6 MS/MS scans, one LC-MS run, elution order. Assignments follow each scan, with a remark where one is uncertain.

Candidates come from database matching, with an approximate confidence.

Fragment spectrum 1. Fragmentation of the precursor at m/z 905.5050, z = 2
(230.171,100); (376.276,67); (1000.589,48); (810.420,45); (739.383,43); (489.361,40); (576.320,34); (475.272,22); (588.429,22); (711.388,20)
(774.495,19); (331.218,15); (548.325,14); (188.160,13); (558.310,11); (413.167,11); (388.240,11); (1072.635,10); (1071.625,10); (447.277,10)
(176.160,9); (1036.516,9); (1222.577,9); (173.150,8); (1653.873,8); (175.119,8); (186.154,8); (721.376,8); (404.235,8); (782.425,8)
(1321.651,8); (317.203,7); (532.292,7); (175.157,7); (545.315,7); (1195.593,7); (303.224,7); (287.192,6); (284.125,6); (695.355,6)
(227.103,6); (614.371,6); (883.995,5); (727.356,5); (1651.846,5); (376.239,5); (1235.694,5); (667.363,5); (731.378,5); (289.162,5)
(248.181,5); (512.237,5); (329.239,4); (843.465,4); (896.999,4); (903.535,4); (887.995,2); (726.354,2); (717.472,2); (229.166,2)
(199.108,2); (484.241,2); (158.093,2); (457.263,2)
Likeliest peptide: [TMT6plex]-TGSTYAPEGEVLK[TMT6plex]
Confidence in the match: 0.99
Alternatives: none close
Theoretical neutral mass: 1808.9926 Da
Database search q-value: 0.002
Matched peaks:
(230.171,100) "cleaved tag"; (376.276,67) "y1"; (1000.589,48) "y7"; (810.420,45) "b6"; (739.383,43) "b5"; (489.361,40) "y2"; (576.320,34) "b4"; (475.272,22) "b3"; (588.429,22) "y3"; (711.388,20) "a5"
(774.495,19) "y5"; (331.218,15) "b1"; (548.325,14) "a4"; (188.160,13) "?"; (558.310,11) "b4-H2O"; (413.167,11) "internal PEGE"; (388.240,11) "b2"; (1072.635,10) "y8 M+1"; (1071.625,10) "y8"; (447.277,10) "a3"
(176.160,9) "?"; (1036.516,9) "b8"; (1222.577,9) "b10"; (173.150,8) "?"; (1653.873,8) "?"; (175.119,8) "?"; (186.154,8) "?"; (721.376,8) "b5-H2O"; (404.235,8) "?"; (782.425,8) "a6"
(1321.651,8) "b11"; (317.203,7) "?"; (532.292,7) "?"; (175.157,7) "?"; (545.315,7) "?"; (1195.593,7) "?"; (303.224,7) "a1"; (287.192,6) "?"; (284.125,6) "internal PEG"; (695.355,6) "?"
(227.103,6) "internal PE"; (614.371,6) "?"; (883.995,5) "?"; (727.356,5) "?"; (1651.846,5) "?"; (376.239,5) "?"; (1235.694,5) "?"; (667.363,5) "?"; (731.378,5) "?"; (289.162,5) "?"
(248.181,5) "?"; (512.237,5) "internal PEGEV"; (329.239,4) "?"; (843.465,4) "?"; (896.999,4) "p-NH3++"; (903.535,4) "y6"; (887.995,2) "?"; (726.354,2) "?"; (717.472,2) "y4"; (229.166,2) "?"
(199.108,2) "internal PE-CO"; (484.241,2) "?"; (158.093,2) "?"; (457.263,2) "b3-H2O"

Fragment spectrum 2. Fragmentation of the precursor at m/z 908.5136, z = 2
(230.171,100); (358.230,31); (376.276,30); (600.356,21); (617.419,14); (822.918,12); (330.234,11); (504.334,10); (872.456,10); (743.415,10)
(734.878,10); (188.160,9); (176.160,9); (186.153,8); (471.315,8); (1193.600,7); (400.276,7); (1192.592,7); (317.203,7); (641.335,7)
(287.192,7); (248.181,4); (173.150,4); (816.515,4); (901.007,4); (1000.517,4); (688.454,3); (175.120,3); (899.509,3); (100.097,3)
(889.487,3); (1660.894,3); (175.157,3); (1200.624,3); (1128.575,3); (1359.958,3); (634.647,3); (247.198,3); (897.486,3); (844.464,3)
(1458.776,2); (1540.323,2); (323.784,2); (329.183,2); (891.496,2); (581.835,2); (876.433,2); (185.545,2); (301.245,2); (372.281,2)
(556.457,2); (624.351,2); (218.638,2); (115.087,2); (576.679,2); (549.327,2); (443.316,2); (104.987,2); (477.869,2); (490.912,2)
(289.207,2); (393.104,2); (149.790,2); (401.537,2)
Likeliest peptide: [TMT6plex]-QLEE[Methyl]EQQALQK[TMT6plex]
Confidence in the match: 0.90
Alternatives: none close
Theoretical neutral mass: 1815.0144 Da
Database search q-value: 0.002
Matched peaks:
(230.171,100) "cleaved tag"; (358.230,31) "b1"; (376.276,30) "y1"; (600.356,21) "b3"; (617.419,14) "y3"; (822.918,12) "?"; (330.234,11) "a1"; (504.334,10) "y2"; (872.456,10) "b5"; (743.415,10) "b4"
(734.878,10) "?"; (188.160,9) "?"; (176.160,9) "?"; (186.153,8) "?"; (471.315,8) "b2"; (1193.600,7) "?"; (400.276,7) "?"; (1192.592,7) "?"; (317.203,7) "?"; (641.335,7) "?"
(287.192,7) "?"; (248.181,4) "?"; (173.150,4) "?"; (816.515,4) "y5"; (901.007,4) "?"; (1000.517,4) "b6"; (688.454,3) "y4"; (175.120,3) "?"; (899.509,3) "p-H2O++"; (100.097,3) "?"
(889.487,3) "?"; (1660.894,3) "?"; (175.157,3) "?"; (1200.624,3) "?"; (1128.575,3) "b7"; (1359.958,3) "?"; (634.647,3) "?"; (247.198,3) "?"; (897.486,3) "?"; (844.464,3) "a5"
(1458.776,2) "?"; (1540.323,2) "?"; (323.784,2) "?"; (329.183,2) "?"; (891.496,2) "?"; (581.835,2) "?"; (876.433,2) "?"; (185.545,2) "?"; (301.245,2) "?"; (372.281,2) "?"
(556.457,2) "?"; (624.351,2) "?"; (218.638,2) "?"; (115.087,2) "?"; (576.679,2) "?"; (549.327,2) "?"; (443.316,2) "a2"; (104.987,2) "?"; (477.869,2) "?"; (490.912,2) "?"
(289.207,2) "?"; (393.104,2) "?"; (149.790,2) "?"; (401.537,2) "?"

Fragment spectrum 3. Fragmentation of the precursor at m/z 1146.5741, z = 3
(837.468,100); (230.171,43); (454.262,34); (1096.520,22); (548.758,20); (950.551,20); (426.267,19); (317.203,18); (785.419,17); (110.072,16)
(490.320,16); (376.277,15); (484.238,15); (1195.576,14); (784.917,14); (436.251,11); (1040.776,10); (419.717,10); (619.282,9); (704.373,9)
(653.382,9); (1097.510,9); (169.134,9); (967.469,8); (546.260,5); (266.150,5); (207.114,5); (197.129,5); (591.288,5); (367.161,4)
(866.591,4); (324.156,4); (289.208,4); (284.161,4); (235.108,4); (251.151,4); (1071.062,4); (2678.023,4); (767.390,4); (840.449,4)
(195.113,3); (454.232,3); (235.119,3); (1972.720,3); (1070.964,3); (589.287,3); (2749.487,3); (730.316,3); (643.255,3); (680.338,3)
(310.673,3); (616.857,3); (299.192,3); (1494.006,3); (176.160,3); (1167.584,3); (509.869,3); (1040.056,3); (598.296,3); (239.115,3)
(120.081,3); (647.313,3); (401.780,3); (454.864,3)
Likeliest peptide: [TMT6plex]-SHPSEAEEVPVSFDQPPEGTHLPSYNK[TMT6plex] selected as M+1
Confidence in the match: 0.85
Alternatives: [TMT6plex]-SHPSEAEEVPVSFDQ[Deamidated]PPEGTHLPSYNK[TMT6plex], 0.10
Theoretical neutral mass: 3435.6989 Da
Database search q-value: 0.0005
Matched peaks, assuming the first:
(837.468,100) "y5"; (230.171,43) "cleaved tag"; (454.262,34) "b2"; (1096.520,22) "b8"; (548.758,20) "b8++"; (950.551,20) "y6"; (426.267,19) "a2"; (317.203,18) "b1"; (785.419,17) "y12++ M+1"; (110.072,16) "imm H"
(490.320,16) "y2"; (376.277,15) "y1"; (484.238,15) "b7++"; (1195.576,14) "b9"; (784.917,14) "y12++"; (436.251,11) "b2-H2O"; (1040.776,10) "?"; (419.717,10) "b6++"; (619.282,9) "internal PPEGTH"; (704.373,9) "?"
(653.382,9) "y3"; (1097.510,9) "?"; (169.134,9) "internal VP-CO"; (967.469,8) "b7"; (546.260,5) "internal PVSFD"; (266.150,5) "internal PVS-H2O"; (207.114,5) "internal SF-CO"; (197.129,5) "internal VP"; (591.288,5) "?"; (367.161,4) "?"
(866.591,4) "?"; (324.156,4) "internal PPE"; (289.208,4) "a1"; (284.161,4) "internal PVS"; (235.108,4) "internal SF"; (251.151,4) "internal HL"; (1071.062,4) "?"; (2678.023,4) "?"; (767.390,4) "b5"; (840.449,4) "?"
(195.113,3) "internal PP"; (454.232,3) "?"; (235.119,3) "internal HP"; (1972.720,3) "?"; (1070.964,3) "?"; (589.287,3) "b9-H2O++"; (2749.487,3) "?"; (730.316,3) "?"; (643.255,3) "internal PSEAEE"; (680.338,3) "?"
(310.673,3) "b4-H2O++"; (616.857,3) "?"; (299.192,3) "?"; (1494.006,3) "?"; (176.160,3) "?"; (1167.584,3) "a9"; (509.869,3) "?"; (1040.056,3) "?"; (598.296,3) "b9++"; (239.115,3) "internal TH"
(120.081,3) "imm F"; (647.313,3) "?"; (401.780,3) "?"; (454.864,3) "?"

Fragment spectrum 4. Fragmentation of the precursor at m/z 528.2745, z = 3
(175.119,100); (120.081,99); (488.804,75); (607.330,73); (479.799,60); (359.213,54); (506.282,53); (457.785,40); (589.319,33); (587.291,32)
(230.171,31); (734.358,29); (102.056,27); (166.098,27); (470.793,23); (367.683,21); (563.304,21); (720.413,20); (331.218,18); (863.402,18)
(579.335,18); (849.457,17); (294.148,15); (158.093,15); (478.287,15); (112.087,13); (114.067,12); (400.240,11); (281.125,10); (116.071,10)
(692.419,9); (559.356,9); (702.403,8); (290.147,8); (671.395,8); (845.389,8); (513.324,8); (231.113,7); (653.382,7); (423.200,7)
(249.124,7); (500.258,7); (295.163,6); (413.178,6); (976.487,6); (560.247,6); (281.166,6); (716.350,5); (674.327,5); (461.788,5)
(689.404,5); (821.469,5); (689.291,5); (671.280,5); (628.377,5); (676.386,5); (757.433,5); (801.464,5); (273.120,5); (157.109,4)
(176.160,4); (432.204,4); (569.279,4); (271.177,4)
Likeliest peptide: [TMT6plex]-EFTLQANM[Oxidation]K[Succinyl]R
Confidence in the match: 0.80
Alternatives: none close
Matched peaks:
(175.119,100) "y1"; (120.081,99) "imm F"; (488.804,75) "?"; (607.330,73) "b3"; (479.799,60) "?"; (359.213,54) "b1"; (506.282,53) "b2"; (457.785,40) "?"; (589.319,33) "b3-H2O"; (587.291,32) "?"
(230.171,31) "cleaved tag"; (734.358,29) "?"; (102.056,27) "imm E"; (166.098,27) "?"; (470.793,23) "?"; (367.683,21) "?"; (563.304,21) "?"; (720.413,20) "b4"; (331.218,18) "a1"; (863.402,18) "y6"
(579.335,18) "a3"; (849.457,17) "?"; (294.148,15) "?"; (158.093,15) "y1-NH3"; (478.287,15) "a2"; (112.087,13) "imm R-NH3"; (114.067,12) "?"; (400.240,11) "?"; (281.125,10) "?"; (116.071,10) "?"
(692.419,9) "a4"; (559.356,9) "?"; (702.403,8) "b4-H2O"; (290.147,8) "?"; (671.395,8) "?"; (845.389,8) "?"; (513.324,8) "?"; (231.113,7) "internal FT-H2O"; (653.382,7) "?"; (423.200,7) "?"
(249.124,7) "internal FT"; (500.258,7) "?"; (295.163,6) "?"; (413.178,6) "?"; (976.487,6) "y7"; (560.247,6) "?"; (281.166,6) "?"; (716.350,5) "?"; (674.327,5) "?"; (461.788,5) "?"
(689.404,5) "?"; (821.469,5) "?"; (689.291,5) "?"; (671.280,5) "?"; (628.377,5) "?"; (676.386,5) "?"; (757.433,5) "?"; (801.464,5) "?"; (273.120,5) "?"; (157.109,4) "y1-H2O"
(176.160,4) "?"; (432.204,4) "y6++"; (569.279,4) "?"; (271.177,4) "?"

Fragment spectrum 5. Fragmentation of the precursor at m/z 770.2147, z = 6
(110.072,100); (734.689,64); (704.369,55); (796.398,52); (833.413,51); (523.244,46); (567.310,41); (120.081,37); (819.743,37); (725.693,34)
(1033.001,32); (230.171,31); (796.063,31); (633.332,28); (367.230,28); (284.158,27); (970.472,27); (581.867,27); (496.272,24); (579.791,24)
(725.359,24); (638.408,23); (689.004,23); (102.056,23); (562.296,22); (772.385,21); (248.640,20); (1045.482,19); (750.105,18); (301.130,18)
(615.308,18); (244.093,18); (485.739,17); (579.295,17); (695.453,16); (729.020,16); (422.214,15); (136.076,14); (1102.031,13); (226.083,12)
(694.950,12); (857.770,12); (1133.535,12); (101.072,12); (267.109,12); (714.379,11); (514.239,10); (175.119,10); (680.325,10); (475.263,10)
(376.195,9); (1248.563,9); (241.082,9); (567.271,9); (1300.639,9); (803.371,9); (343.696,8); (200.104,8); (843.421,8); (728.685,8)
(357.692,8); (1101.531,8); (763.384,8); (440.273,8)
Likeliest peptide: [TMT6plex]-HEAFESDLAAHQDRVEHIAALAQELNELDYHEAASVNSR selected as M+1
Confidence in the match: 0.95
Alternatives: none close
Theoretical neutral mass: 4614.2326 Da
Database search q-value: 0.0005
Matched peaks:
(110.072,100) "imm H"; (734.689,64) "b17+++"; (704.369,55) "y7"; (796.398,52) "b19+++ M+1"; (833.413,51) "y8"; (523.244,46) "b7++"; (567.310,41) "b3"; (120.081,37) "imm F"; (819.743,37) "b20+++"; (725.693,34) "?"
(1033.001,32) "b16++"; (230.171,31) "cleaved tag"; (796.063,31) "b19+++"; (633.332,28) "y6"; (367.230,28) "b1"; (284.158,27) "b3++"; (970.472,27) "y9"; (581.867,27) "?"; (496.272,24) "b2"; (579.791,24) "b8++"
(725.359,24) "?"; (638.408,23) "?"; (689.004,23) "b16+++"; (102.056,23) "imm E"; (562.296,22) "y5"; (772.385,21) "b18+++"; (248.640,20) "b2++"; (1045.482,19) "b7"; (750.105,18) "?"; (301.130,18) "internal YH"
(615.308,18) "b9++"; (244.093,18) "internal QD"; (485.739,17) "y9++"; (579.295,17) "?"; (695.453,16) "?"; (729.020,16) "?"; (422.214,15) "b5++"; (136.076,14) "imm Y"; (1102.031,13) "b17++ M+1"; (226.083,12) "?"
(694.950,12) "?"; (857.770,12) "?"; (1133.535,12) "y10"; (101.072,12) "imm Q"; (267.109,12) "internal EH"; (714.379,11) "b4"; (514.239,10) "b7-H2O++"; (175.119,10) "y1"; (680.325,10) "?"; (475.263,10) "y4"
(376.195,9) "y3"; (1248.563,9) "y11"; (241.082,9) "?"; (567.271,9) "y10++"; (1300.639,9) "b10"; (803.371,9) "?"; (343.696,8) "?"; (200.104,8) "internal AQ"; (843.421,8) "b5"; (728.685,8) "?"
(357.692,8) "b4++"; (1101.531,8) "b17++"; (763.384,8) "?"; (440.273,8) "?"

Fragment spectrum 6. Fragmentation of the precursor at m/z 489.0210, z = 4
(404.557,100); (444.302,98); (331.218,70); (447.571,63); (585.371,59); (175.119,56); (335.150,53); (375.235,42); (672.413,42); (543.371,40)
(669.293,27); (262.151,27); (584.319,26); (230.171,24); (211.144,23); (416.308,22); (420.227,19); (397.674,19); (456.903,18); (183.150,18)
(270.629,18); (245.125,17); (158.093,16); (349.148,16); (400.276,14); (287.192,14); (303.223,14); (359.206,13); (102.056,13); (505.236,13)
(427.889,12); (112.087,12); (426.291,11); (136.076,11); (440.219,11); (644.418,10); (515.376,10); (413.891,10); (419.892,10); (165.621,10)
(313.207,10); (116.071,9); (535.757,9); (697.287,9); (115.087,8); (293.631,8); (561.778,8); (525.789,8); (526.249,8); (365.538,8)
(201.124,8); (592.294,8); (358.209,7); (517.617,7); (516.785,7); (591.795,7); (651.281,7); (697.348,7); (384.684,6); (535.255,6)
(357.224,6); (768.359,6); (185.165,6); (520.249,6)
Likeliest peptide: [TMT6plex]-TLVEVLGPYEPLLSR, carrying a calcium ion in place of two protons (+37.947 Da) at an undetermined site
Confidence in the match: 0.90
Alternatives: none close
Matched peaks:
(404.557,100) "?"; (444.302,98) "b2"; (331.218,70) "b1"; (447.571,63) "?"; (585.371,59) "y5"; (175.119,56) "y1"; (335.150,53) "?"; (375.235,42) "y3"; (672.413,42) "b4"; (543.371,40) "b3"
(669.293,27) "?"; (262.151,27) "y2"; (584.319,26) "?"; (230.171,24) "cleaved tag"; (211.144,23) "internal PL"; (416.308,22) "a2"; (420.227,19) "?"; (397.674,19) "?"; (456.903,18) "?"; (183.150,18) "internal PL-CO"
(270.629,18) "?"; (245.125,17) "y2-NH3"; (158.093,16) "y1-NH3"; (349.148,16) "?"; (400.276,14) "?"; (287.192,14) "?"; (303.223,14) "a1"; (359.206,13) "?"; (102.056,13) "imm E"; (505.236,13) "?"
(427.889,12) "?"; (112.087,12) "imm R-NH3"; (426.291,11) "b2-H2O"; (136.076,11) "imm Y"; (440.219,11) "?"; (644.418,10) "a4"; (515.376,10) "a3"; (413.891,10) "?"; (419.892,10) "?"; (165.621,10) "?"
(313.207,10) "?"; (116.071,9) "?"; (535.757,9) "?"; (697.287,9) "?"; (115.087,8) "?"; (293.631,8) "?"; (561.778,8) "?"; (525.789,8) "?"; (526.249,8) "y9-H2O++"; (365.538,8) "?"
(201.124,8) "internal LS"; (592.294,8) "y10++ M+1"; (358.209,7) "y3-NH3"; (517.617,7) "?"; (516.785,7) "?"; (591.795,7) "y10++"; (651.281,7) "?"; (697.348,7) "?"; (384.684,6) "?"; (535.255,6) "y9++"
(357.224,6) "y3-H2O"; (768.359,6) "?"; (185.165,6) "?"; (520.249,6) "?"

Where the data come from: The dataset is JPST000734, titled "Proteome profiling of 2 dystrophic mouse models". This sample is of Mus musculus origin. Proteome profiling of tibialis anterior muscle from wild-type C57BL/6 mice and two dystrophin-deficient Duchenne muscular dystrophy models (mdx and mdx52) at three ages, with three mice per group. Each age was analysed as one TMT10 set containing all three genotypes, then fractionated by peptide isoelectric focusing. The sample: strain: C57BL/6 background; material: tibialis anterior muscle; health: mixed: healthy and Duchenne muscular dystrophy models; time: 16 weeks of age; multiplexed genotypes: wild type, mdx, mdx52 (3 mice each); fraction: IEF fraction 54. Peptides were produced with trypsin as the protease. Note that the data were acquired on Q Exactive with HCD fragmentation.